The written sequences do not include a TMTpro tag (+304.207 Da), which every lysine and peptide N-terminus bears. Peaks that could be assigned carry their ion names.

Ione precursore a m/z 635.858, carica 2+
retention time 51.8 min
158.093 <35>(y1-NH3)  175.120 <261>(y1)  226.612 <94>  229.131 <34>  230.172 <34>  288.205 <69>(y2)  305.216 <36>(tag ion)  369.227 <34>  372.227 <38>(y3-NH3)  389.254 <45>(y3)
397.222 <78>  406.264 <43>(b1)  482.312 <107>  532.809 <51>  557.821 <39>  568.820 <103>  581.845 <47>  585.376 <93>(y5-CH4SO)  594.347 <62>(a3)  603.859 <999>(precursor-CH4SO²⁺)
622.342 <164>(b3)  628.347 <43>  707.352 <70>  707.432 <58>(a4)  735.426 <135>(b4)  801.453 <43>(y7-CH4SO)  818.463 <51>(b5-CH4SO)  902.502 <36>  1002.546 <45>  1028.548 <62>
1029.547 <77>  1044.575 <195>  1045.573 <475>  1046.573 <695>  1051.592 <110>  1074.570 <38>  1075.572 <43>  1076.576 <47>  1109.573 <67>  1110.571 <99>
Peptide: TSELM[Oxidation]TLR, firm
Modifications: oxidation on M5 | Theoretical neutral mass: 1269.6923 Da | Backbone bonds with an ion: 6 of 7 | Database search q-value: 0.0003 | Protein match: Signal-induced proliferation-associated 1-like protein 1 (Sipa1l1, Q8C0T5)

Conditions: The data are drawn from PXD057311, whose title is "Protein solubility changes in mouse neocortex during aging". The sample was taken from Mus musculus. Conditions of this sample: run type: fraction series; material: neocortex; fraction: basic pH fraction 54. Digestion of the proteins employed trypsin. The instrument in this experiment was Orbitrap Exploris 480; ions were fragmented by HCD.